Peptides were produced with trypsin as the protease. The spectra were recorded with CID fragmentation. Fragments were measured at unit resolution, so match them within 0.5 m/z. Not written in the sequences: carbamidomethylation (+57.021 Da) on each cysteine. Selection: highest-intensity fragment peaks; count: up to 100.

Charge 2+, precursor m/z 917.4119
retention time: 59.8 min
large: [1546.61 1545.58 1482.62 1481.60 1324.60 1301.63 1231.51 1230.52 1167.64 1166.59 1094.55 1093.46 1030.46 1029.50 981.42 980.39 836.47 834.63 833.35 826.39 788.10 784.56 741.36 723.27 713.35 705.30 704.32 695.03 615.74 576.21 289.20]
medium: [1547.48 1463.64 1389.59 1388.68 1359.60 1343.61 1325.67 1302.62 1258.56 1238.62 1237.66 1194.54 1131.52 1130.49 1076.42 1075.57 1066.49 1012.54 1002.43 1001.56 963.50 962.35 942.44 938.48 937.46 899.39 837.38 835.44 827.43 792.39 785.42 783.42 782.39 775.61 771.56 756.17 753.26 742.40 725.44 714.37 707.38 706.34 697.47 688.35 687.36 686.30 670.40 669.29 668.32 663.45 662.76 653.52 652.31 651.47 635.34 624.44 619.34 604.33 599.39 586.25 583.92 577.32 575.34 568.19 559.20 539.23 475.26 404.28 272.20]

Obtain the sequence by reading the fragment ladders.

Since the precursor at m/z 917.4119 has charge 2+, its neutral mass is 1832.809 Da.

y series, C-terminal residue first, counted from water plus a proton (19.018):
y2 289.20: +270.18 = a mass that would fit N + R
y3 404.28: +115.08 = D
y4 475.26: +70.98 = A
y5 576.21: +100.95 = T
y6 704.32: +128.11 = K/Q
y7 833.35: +129.03 = E
y8 980.39: +147.04 = maybe F, or M(+15.99)
y9 1093.46: +113.07 = L/I
y10 1230.52: +137.06 = H
y11 1301.63: +71.11 = A
y12 1388.68: +87.05 = S
What remains between the final y ion and the whole peptide (MH+)? 445.14 = a gap of unknown composition

Reading the b ions from the N-terminus, with a proton (1.007) as the start:
b ion 604.33: +603.32 = a gap of unknown composition
b ion 741.36: +137.03 = H
b ion 1001.56: +260.20 = a mass that would fit E + M, or F + L/I, or L/I + M(+15.99), or P + Y
b ion 1130.49: +128.93 = E
b ion 1258.56: +128.07 = K/Q
b ion 1359.60: +101.04 = T
b ion 1545.58: +185.98 = a mass that would fit W, or A + D, or E + G, or S + V
What is left from the last b ion to MH+ less water: 270.23 = a mass that would fit N + R

That gives [gap 445.14]SAHL[gap 147.04]E(K/Q)TAD[gap 270.18]; these steps do not settle the rest. Read L as L or I.

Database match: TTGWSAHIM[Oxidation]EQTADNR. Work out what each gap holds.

445.14 Da is TTGW, whose residues add up to 445.196.
147.04 Da is M[Oxidation], whose residues add up to 147.035.
270.18 Da is NR, whose residues add up to 270.144.
The whole peptide comes to 1832.811 Da, against 1832.809 measured.

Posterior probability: 0.99
Explained peaks:
- 272.20: y2-NH3
- 289.20: y2
- 404.28: y3
- 475.26: y4
- 559.20: y5-NH3
- 576.21: y5
- 577.32: y5 13C
- 586.25: b6-H2O
- 604.33: b6
- 615.74: y10 2+
- 651.47: y11 2+
- 686.30: y6-H2O
- 695.03: y12 2+
- 704.32: y6
- 705.30: y6 13C
- 713.35: a7
- 723.27: b7-H2O
- 741.36: b7
- 742.40: b7 13C
- 788.10: y13 2+
- 833.35: y7
- 836.47: b8-H2O
- 837.38: b8-H2O 13C
- 962.35: y8-H2O
- 980.39: y8
- 981.42: y8 13C
- 1001.56: b9
- 1002.43: b9 13C
- 1075.57: y9-H2O
- 1076.42: y9-NH3
- 1093.46: y9
- 1094.55: y9 13C
- 1130.49: b10
- 1131.52: b10 13C
- 1230.52: y10
- 1231.51: y10 13C
- 1258.56: b11
- 1301.63: y11
- 1302.62: y11 13C
- 1359.60: b12
- 1388.68: y12
- 1389.59: y12 13C
- 1545.58: b14
- 1546.61: b14 13C